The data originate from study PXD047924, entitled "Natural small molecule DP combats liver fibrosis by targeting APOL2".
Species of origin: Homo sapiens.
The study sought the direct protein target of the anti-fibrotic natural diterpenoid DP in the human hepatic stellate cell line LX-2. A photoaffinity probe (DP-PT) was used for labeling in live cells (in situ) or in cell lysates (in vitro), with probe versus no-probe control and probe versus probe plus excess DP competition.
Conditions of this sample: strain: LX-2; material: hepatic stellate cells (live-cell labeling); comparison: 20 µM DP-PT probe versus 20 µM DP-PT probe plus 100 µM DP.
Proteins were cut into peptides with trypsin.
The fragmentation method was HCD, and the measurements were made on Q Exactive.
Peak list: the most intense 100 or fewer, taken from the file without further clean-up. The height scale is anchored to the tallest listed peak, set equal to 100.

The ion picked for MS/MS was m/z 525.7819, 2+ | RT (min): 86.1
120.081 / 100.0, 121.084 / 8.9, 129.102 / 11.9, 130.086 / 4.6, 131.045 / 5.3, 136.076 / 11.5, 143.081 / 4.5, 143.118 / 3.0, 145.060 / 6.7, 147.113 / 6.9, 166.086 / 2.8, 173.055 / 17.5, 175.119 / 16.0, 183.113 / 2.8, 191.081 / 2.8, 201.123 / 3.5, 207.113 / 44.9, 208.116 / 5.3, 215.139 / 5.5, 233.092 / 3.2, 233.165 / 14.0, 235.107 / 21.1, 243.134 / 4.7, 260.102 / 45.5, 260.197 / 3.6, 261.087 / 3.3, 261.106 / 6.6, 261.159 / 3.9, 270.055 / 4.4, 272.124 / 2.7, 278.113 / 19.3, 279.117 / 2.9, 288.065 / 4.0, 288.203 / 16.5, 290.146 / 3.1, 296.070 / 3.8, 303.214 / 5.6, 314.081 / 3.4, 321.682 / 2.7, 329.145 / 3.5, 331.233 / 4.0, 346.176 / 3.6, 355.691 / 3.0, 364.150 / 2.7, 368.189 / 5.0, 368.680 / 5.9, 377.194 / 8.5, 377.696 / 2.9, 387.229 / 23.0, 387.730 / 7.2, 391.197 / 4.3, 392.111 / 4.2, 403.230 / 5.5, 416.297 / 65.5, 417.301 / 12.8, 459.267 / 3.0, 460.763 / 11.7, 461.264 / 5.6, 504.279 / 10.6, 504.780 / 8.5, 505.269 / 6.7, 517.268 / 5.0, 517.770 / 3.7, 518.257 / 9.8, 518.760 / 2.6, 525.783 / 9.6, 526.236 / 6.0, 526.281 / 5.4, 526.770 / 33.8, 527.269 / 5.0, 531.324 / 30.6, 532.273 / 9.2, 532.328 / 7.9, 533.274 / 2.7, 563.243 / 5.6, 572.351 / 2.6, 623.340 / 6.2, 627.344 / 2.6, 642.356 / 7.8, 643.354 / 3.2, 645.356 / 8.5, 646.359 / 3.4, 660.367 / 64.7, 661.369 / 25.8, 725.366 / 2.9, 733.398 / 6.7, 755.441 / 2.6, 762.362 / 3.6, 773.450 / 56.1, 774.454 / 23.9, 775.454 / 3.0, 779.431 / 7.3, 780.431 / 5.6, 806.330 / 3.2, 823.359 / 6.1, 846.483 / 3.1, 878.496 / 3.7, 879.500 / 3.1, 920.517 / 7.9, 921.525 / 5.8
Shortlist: {"[Carbamyl]-SFLEDIRK": "85%"}
Modified residues: carbamylation on the N-terminus
Molecular formula: C46H75N13O15
Calculated monoisotopic mass: 1049.5506 Da
Precursor mass error: -1.2 ppm
Explained intensity: 61%
Bonds covered: 7 of 7
Protein match: 6-phosphogluconate dehydrogenase, decarboxylating (PGD, P52209)
Protein positions: 318-325
Protein's organism: Homo sapiens
Order not fixed by the main ion series: none
Ions assigned:
ion	m/z
imm(F)	120.081
imm(F) M+1	121.084
y1-H2O	129.102
y1-NH3	130.086
b1	131.045
y1	147.113
LE-CO internal	215.139
FL-CO internal	233.165
LE internal	243.134
b2-H2O	260.102
b2-H2O M+1	261.106
FL internal	261.159
b2	278.113
b2 M+1	279.117
y2	303.214
y5-H2O^2+	321.682
y6^2+	387.229
y6^2+ M+1	387.730
b3	391.197
y3	416.297
y3 M+1	417.301
y7^2+	460.763
y7^2+ M+1	461.264
p-NH3^2+	517.268
p-NH3^2+ M+1	517.770
p^2+	525.783
p^2+ M+1	526.281
y4	531.324
y4 M+1	532.328
y5-H2O	642.356
y5-H2O M+1	643.354
y5	660.367
y5 M+1	661.369
y6-H2O	755.441
y6	773.450
y6 M+1	774.454
y6 M+2	775.454
y7	920.517
y7 M+1	921.525